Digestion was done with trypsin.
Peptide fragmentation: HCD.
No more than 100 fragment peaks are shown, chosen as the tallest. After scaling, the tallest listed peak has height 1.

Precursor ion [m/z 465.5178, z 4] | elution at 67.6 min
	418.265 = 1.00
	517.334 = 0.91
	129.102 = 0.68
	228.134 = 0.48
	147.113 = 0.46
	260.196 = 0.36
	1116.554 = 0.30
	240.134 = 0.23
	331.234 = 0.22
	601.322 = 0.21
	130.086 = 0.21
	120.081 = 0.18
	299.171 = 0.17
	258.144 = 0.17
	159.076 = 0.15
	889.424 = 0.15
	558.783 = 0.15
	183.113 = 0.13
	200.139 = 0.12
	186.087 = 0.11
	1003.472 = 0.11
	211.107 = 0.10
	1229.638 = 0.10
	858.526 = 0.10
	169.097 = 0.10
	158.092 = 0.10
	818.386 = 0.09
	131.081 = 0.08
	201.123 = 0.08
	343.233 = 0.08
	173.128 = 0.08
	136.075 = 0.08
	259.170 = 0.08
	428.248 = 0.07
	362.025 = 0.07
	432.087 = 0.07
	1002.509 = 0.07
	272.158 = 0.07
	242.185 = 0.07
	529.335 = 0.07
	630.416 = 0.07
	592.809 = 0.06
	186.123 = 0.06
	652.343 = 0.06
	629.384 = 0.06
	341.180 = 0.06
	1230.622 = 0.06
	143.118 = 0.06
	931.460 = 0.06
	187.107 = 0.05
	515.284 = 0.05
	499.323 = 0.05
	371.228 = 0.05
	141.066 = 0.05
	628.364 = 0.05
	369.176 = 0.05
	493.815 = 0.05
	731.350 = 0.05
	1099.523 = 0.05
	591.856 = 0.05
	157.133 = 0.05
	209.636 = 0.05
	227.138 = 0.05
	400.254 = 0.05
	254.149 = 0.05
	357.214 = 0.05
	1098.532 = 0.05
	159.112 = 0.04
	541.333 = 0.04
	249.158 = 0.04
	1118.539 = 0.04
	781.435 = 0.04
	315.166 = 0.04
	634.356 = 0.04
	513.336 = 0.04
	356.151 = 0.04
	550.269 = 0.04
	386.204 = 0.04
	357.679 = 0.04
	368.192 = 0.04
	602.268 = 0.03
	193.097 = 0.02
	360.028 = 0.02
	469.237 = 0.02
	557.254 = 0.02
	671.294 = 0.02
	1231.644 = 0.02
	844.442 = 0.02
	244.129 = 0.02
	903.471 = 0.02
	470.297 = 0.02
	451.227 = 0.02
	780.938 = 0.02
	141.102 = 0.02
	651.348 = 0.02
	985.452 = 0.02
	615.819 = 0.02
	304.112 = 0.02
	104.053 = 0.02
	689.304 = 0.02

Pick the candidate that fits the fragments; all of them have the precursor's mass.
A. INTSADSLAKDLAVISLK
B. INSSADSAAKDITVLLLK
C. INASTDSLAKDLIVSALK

C
b and y ion matches: 13 for A, 4 for B and 21 for C.

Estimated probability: 99%
Peaks accounted for: 129.102: y(1)-H2O; 130.086: y(1)-NH3; 131.081: int AS-CO; 141.066: int AS-H2O; 147.113: y(1); 158.092: int NA-CO; 159.076: int AS; 159.112: int VS-CO; 169.097: int VS-H2O; 186.087: int NA; 187.107: int VS; 200.139: a(2); 201.123: y(4)-NH3^2; 209.636: y(4)^2; 211.107: b(2)-NH3; 228.134: b(2); 240.134: int VSA-H2O; 242.185: y(2)-H2O; 244.129: int KD; 254.149: int SLA-H2O; 258.144: int VSA; 259.170: y(5)^2; 260.196: y(2); 272.158: int SLA; 299.171: b(3); 304.112: int STD; 315.166: int AKD; 331.234: y(3); 357.214: int KDL; 368.192: b(4)-H2O; 369.176: b(4)-NH3; 371.228: int IVSA; 386.204: b(4); 400.254: y(4)-H2O; 418.265: y(4); 428.248: int LAKD; 469.237: b(5)-H2O; 470.297: int KDLI; 493.815: y(9)^2; 499.323: y(5)-H2O; 517.334: y(5); 529.335: y(10)^2; 550.269: b(11)-NH3^2; 558.783: b(11)^2; 602.268: b(6); 629.384: y(12)^2; 630.416: y(6); 671.294: b(7)-H2O; 689.304: b(7); 780.938: y(15)^2; 858.526: y(8); 1098.532: b(11)-H2O; 1099.523: b(11)-NH3; 1116.554: b(11); 1229.638: b(12)